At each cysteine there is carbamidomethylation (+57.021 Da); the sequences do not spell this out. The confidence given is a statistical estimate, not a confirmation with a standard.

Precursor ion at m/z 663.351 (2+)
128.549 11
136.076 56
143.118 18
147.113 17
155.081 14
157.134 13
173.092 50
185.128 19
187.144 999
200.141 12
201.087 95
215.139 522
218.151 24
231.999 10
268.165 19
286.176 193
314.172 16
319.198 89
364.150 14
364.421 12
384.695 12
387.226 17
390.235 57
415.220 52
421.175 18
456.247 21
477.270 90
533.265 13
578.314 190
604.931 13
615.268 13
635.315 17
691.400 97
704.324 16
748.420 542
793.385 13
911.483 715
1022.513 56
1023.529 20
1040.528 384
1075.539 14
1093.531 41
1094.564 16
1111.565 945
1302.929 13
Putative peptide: TLAEYGLTSATAK
Conf.: 99%
Share of listed intensity explained: 95%; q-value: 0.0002; Observed mass: 1324.687 Da; Residues whose order the peaks leave open: T1-L2
Marked peaks: 136.076 = Y immonium, 147.113 = y1, 155.081 = int. AT-18, 157.134 = int. LA-28, 173.092 = int. AT, 185.128 = int. LA, 187.144 = a2, 200.141 = y2-18, 201.087 = int. AE, 215.139 = b2, 218.151 = y2, 268.165 = b3-18, 286.176 = b3, 314.172 = int. LAE, 319.198 = y3, 364.150 = int. AEY, 387.226 = a4, 390.235 = y4, 415.220 = b4, 421.175 = int. AEYG, 456.247 = y9(2+), 477.270 = y5, 578.314 = y6, 691.400 = y7, 748.420 = y8, 911.483 = y9, 1022.513 = y10-18, 1040.528 = y10, 1111.565 = y11

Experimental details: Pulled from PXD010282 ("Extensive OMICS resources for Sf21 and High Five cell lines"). The study's record names Spodoptera frugiperda and Trichoplusia ni. Recorded for this sample: strain: High Five; material: cells; extract: tryptic peptides, high pH reversed-phase prefractionated; method: MaxQuant Andromeda peak list, HCD FTMS. The digesting enzyme was trypsin. Multiply charged fragments may be listed at their singly charged m/z, since the data were charge-deconvoluted.